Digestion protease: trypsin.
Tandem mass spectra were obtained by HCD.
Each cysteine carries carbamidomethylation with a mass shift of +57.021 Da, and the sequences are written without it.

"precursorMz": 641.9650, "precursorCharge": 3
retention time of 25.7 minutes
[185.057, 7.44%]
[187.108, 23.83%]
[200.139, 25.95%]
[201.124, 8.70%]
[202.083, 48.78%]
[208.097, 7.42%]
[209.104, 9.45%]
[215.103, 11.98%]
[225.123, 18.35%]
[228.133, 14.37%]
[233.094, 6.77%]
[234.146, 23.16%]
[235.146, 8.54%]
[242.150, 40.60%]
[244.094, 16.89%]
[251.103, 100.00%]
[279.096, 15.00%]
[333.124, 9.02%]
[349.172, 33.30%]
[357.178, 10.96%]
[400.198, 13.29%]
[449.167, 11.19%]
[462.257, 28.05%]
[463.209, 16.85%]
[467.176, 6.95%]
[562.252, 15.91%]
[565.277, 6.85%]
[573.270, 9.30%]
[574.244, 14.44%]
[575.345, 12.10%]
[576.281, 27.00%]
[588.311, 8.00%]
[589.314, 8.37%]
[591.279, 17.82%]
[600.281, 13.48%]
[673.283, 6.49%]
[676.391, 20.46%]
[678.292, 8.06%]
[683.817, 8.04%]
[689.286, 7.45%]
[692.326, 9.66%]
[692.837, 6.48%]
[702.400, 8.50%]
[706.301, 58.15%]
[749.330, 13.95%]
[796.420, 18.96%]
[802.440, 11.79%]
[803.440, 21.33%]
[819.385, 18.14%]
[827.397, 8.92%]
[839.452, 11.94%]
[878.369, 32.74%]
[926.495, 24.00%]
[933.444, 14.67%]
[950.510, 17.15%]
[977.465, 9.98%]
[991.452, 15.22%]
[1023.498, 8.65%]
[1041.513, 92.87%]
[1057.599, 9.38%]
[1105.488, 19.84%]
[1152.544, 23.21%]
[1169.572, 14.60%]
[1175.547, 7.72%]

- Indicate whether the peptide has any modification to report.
  No, nothing to report.

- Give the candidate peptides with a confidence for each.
  DYYVHAEINIDQNDSK, secure

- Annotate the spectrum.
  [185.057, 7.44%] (unassigned)
[187.108, 23.83%] (unassigned)
[200.139, 25.95%] (unassigned)
[201.124, 8.70%] (unassigned)
[202.083, 48.78%] (unassigned)
[208.097, 7.42%] (unassigned)
[209.104, 9.45%] (unassigned)
[215.103, 11.98%] (unassigned)
[225.123, 18.35%] (unassigned)
[228.133, 14.37%] (unassigned)
[233.094, 6.77%] (unassigned)
[234.146, 23.16%] (y2)
[235.146, 8.54%] (unassigned)
[242.150, 40.60%] (unassigned)
[244.094, 16.89%] (unassigned)
[251.103, 100.00%] (a2)
[279.096, 15.00%] (b2)
[333.124, 9.02%] (unassigned)
[349.172, 33.30%] (y3)
[357.178, 10.96%] (int. EIN)
[400.198, 13.29%] (int. YVH)
[449.167, 11.19%] (unassigned)
[462.257, 28.05%] (unassigned)
[463.209, 16.85%] (y4)
[467.176, 6.95%] (unassigned)
[562.252, 15.91%] (unassigned)
[565.277, 6.85%] (unassigned)
[573.270, 9.30%] (y5-H2O)
[574.244, 14.44%] (y5-NH3)
[575.345, 12.10%] (unassigned)
[576.281, 27.00%] (unassigned)
[588.311, 8.00%] (unassigned)
[589.314, 8.37%] (unassigned)
[591.279, 17.82%] (y5)
[600.281, 13.48%] (unassigned)
[673.283, 6.49%] (unassigned)
[676.391, 20.46%] (unassigned)
[678.292, 8.06%] (b5)
[683.817, 8.04%] (y12-NH3++)
[689.286, 7.45%] (y6-NH3)
[692.326, 9.66%] (y12++)
[692.837, 6.48%] (unassigned)
[702.400, 8.50%] (unassigned)
[706.301, 58.15%] (y6)
[749.330, 13.95%] (b6)
[796.420, 18.96%] (unassigned)
[802.440, 11.79%] (unassigned)
[803.440, 21.33%] (unassigned)
[819.385, 18.14%] (y7)
[827.397, 8.92%] (unassigned)
[839.452, 11.94%] (unassigned)
[878.369, 32.74%] (b7)
[926.495, 24.00%] (unassigned)
[933.444, 14.67%] (y8)
[950.510, 17.15%] (unassigned)
[977.465, 9.98%] (unassigned)
[991.452, 15.22%] (b8)
[1023.498, 8.65%] (unassigned)
[1041.513, 92.87%] (unassigned)
[1057.599, 9.38%] (unassigned)
[1105.488, 19.84%] (b9)
[1152.544, 23.21%] (unassigned)
[1169.572, 14.60%] (unassigned)
[1175.547, 7.72%] (y10)

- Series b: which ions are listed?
  b2, b5, b6, b7, b8 and b9.